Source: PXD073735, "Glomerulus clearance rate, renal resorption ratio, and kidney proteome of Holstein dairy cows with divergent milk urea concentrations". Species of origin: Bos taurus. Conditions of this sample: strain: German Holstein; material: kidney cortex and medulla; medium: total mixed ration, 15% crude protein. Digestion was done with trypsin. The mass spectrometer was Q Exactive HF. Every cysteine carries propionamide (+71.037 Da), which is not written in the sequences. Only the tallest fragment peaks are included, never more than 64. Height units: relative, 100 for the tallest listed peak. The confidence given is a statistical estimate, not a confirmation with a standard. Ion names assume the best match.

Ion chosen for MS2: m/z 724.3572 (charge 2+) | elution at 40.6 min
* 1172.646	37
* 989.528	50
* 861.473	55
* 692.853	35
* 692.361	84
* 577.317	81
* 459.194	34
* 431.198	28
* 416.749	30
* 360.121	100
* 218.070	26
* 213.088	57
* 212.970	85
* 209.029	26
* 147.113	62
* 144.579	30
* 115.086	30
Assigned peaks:
360.121 b3+
692.361 precursor-CH4SO++
577.317 y5+
147.113 y1+
213.088 b2+
861.473 y8+
989.528 y9+
459.194 b4+
431.198 a4+
Proposed sequence: PDM[+15.9949]VQNAVSETIK
Certainty: confident, 99%
Mods: oxidation on M3 | Molecular formula: C60H102N16O23S | Calculated monoisotopic mass: 1446.7024 Da | Precursor mass error: -1.8 ppm | Bonds covered: 6 of 12 | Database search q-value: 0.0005 | From protein: 2,4-dienoyl-CoA reductase [(3E)-enoyl-CoA-producing], mitochondrial (DECR1, A0A3Q1LNW7) | Protein positions: 115-127 | Species: Bos taurus | Precursor neutral mass: 1446.700 Da | Specificity: one end was not made by the enzyme | Stretches of unproven order: P1-D2, N6-V8, S9-I12